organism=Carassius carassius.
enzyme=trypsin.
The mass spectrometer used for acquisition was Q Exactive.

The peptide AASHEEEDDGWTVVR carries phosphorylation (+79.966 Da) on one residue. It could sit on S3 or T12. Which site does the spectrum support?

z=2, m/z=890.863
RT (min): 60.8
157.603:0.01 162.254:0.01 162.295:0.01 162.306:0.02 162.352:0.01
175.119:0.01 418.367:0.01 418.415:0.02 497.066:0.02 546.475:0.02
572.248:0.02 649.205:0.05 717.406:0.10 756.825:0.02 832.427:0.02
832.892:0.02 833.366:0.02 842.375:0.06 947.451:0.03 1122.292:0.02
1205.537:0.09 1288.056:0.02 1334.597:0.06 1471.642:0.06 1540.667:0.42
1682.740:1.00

Answer: S3 (AAS(ph)HEEEDDGWTVVR). Take y_6 at 717.406, y_10 at 1205.537 and y_12 at 1471.642: this evidence fits S3 and not T12.

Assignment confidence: 99%
Interpreted peaks:
y_1 175.119
y_6 717.406
y_7 832.427
y_8 947.451
y_10 1205.537
y_11 1334.597
y_12 1471.642
y_13-H3PO4 1540.667